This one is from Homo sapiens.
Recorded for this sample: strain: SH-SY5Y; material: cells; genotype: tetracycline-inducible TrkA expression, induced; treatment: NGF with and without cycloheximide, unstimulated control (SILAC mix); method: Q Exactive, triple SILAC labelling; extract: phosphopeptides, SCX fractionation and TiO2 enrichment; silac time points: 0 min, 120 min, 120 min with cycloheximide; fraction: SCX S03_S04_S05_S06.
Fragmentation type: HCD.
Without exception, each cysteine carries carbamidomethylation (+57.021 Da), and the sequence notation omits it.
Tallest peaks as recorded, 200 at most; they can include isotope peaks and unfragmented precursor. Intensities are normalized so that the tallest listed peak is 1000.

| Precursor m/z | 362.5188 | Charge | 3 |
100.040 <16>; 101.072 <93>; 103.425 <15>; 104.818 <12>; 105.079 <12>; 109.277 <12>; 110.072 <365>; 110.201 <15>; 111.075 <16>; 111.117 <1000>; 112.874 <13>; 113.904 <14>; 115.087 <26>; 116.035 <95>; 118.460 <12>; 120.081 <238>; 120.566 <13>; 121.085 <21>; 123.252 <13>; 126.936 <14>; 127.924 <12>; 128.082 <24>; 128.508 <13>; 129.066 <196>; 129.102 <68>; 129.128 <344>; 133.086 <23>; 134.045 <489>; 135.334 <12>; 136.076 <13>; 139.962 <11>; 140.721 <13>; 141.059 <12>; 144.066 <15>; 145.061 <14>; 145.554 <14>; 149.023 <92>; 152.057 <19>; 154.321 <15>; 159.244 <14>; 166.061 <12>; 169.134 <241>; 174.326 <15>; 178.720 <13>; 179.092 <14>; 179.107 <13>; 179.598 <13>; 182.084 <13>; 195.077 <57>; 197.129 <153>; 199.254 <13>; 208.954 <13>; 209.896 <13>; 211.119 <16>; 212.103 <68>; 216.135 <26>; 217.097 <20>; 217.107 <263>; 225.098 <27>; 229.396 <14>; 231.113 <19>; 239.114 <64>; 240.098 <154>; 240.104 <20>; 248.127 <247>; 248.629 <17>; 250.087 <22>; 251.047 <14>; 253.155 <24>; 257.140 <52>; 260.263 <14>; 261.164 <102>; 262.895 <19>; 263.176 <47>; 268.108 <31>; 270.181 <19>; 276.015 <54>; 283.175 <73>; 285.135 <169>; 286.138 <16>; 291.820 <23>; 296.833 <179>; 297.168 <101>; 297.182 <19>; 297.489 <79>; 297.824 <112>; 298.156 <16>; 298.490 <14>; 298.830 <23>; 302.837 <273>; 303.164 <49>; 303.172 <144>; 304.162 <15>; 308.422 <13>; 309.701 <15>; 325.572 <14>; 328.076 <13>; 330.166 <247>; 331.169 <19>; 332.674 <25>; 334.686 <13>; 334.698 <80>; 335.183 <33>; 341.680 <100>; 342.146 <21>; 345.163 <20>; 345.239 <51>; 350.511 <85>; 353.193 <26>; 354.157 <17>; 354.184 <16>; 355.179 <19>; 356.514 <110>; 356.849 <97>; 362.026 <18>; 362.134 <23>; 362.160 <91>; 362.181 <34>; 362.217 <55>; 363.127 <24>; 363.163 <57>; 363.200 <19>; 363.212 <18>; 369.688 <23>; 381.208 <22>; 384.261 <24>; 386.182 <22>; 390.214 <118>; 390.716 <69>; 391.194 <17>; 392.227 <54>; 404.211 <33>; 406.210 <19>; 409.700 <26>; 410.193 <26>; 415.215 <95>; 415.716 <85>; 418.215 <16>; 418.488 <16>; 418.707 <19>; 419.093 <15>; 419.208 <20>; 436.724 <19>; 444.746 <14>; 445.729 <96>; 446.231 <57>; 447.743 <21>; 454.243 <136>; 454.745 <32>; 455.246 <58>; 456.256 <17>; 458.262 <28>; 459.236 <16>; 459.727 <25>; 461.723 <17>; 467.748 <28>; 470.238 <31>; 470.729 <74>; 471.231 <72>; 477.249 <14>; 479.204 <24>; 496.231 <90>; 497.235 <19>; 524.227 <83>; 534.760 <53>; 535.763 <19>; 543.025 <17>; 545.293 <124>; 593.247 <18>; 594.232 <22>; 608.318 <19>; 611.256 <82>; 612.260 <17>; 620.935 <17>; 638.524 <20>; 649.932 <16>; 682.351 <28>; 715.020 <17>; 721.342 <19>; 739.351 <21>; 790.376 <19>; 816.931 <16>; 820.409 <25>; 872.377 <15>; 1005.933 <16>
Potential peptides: {"QQFHSKPVD": "99%"}
Modifications: none | Calculated mass: 1084.5302 Da | Precursor error: +4.1 ppm | Explained intensity: 30% | Bonds covered: 6 of 8 | Order taken from the database: P7-V8
Marked peaks: a(1) at 101.072, immonium H at 110.072, immonium H 13C at 111.075, y(1)-H2O at 116.035, immonium F at 120.081, immonium F 13C at 121.085, y(1) at 134.045, b(2)-H2O at 239.114, b(2)-NH3 at 240.098, y(3) at 330.166, y(3) 13C at 331.169, y(6)-H2O(2+) at 332.674, int. HSK-H2O at 335.183, y(6)(2+) at 341.680, int. HSK at 353.193, prec-H2O(3+) at 356.514, prec-H2O(3+) 13C at 356.849, b(6)-H2O(2+) at 369.688, b(3)-H2O at 386.182, y(7)-H2O(2+) at 406.210, y(7)(2+) at 415.215, y(7)(2+) 13C at 415.716, b(7)-H2O(2+) at 418.215, b(7)-NH3(2+) at 418.707, b(7)-NH3(2+) 13C at 419.208, y(4) at 458.262, b(8)-H2O(2+) at 467.748, y(8)-H2O(2+) at 470.238, y(8)-NH3(2+) at 470.729, y(8)-NH3(2+) 13C at 471.231, b(4)-NH3 at 524.227, y(5) at 545.293, b(5)-NH3 at 611.256, b(5)-NH3 13C at 612.260, y(6) at 682.351, b(6)-NH3 at 739.351